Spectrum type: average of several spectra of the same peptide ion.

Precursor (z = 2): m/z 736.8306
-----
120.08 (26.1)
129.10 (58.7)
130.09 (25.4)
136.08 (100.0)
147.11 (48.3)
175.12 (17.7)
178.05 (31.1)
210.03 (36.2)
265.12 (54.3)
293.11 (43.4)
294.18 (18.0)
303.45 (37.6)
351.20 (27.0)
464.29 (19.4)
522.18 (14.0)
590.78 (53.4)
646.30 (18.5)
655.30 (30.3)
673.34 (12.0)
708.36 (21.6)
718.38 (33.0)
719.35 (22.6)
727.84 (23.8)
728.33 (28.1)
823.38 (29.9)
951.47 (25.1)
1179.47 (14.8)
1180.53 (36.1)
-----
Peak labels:
ion	m/z
imm. F	120.08
y1-H2O	129.10
y1-NH3	130.09
imm. Y	136.08
y1	147.11
a2	265.12
b2	293.11
y2	294.18
y3	351.20
y4	464.29
b4	522.18
y10 2+	590.78
y11-H2O 2+	646.30
y11 2+	655.30
y6	708.36
prec-NH3 2+	728.33
y7	823.38
y8	951.47
b10	1179.47
y10	1180.53
Leading candidate: YENDKDDELGFK
Probability: 99%
Lower-ranked matches: nothing close
Molecular formula: C64H93N15O25
Intensity explained: 76%
Backbone bonds with an ion: 9 of 11
Stretches of unproven order: N3-D4, D7-E8

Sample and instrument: In terms of species, the sample is from Escherichia coli. How were the ions fragmented? By HCD.